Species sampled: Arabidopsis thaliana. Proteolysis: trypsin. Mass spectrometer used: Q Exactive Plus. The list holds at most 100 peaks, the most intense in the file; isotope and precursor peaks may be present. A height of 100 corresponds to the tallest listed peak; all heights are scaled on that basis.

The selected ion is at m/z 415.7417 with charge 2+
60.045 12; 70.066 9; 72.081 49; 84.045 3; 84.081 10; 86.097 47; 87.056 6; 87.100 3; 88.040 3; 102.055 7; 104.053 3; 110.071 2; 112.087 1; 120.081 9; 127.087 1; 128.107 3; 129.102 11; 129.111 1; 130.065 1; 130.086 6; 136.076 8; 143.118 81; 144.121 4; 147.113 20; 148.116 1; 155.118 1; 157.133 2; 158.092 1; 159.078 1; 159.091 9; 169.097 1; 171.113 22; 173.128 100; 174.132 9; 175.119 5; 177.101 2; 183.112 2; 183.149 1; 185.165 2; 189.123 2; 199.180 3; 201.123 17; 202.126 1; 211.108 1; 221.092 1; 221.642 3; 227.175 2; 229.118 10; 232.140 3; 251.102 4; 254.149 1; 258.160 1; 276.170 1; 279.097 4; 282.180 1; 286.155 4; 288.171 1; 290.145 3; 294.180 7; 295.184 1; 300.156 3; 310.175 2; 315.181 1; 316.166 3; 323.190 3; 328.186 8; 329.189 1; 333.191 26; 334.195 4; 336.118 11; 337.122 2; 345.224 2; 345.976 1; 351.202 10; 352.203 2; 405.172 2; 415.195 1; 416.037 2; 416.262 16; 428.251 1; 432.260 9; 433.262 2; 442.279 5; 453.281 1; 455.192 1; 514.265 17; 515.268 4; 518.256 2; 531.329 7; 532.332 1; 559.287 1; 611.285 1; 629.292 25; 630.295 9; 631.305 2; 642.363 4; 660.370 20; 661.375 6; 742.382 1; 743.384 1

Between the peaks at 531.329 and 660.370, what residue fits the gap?
A residue mass of 129.043, that of glutamate (E), matches the observed gap of 129.041.

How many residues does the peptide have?
7 residues in total.

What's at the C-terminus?
K = lysine.

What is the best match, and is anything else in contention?
AVEVVWK
Assignment confidence: 0.99
Runners-up: nothing close

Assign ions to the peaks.
72.081 is immonium V; 84.045 is immonium E-H2O; 84.081 is immonium K-NH3; 102.055 is immonium E; 129.102 is y1-H2O; 130.086 is y1-NH3; 143.118 is a2; 144.121 is a2 13C; 147.113 is y1; 148.116 is y1 13C; 159.091 is immonium W; 171.113 is b2; 300.156 is b3; 310.175 is int. VEV-H2O; 315.181 is y2-H2O; 316.166 is y2-NH3; 328.186 is int. VEV; 329.189 is int. VEV 13C; 333.191 is y2; 334.195 is y2 13C; 432.260 is y3; 433.262 is y3 13C; 514.265 is int. EVVW; 515.268 is int. EVVW 13C; 531.329 is y4; 532.332 is y4 13C; 642.363 is y5-H2O; 660.370 is y5; 661.375 is y5 13C

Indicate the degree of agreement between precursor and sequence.
Compared with the calculated m/z (415.7422), the error amounts to -1.1 ppm.

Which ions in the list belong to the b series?
b2 and b3.

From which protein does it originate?
Flavonol-3-O-rhamnosyltransferase (UGT78D1, Q9S9P6), residues 381 to 387; the same sequence is also encoded elsewhere (other genes: 2).

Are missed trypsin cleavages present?
There are none.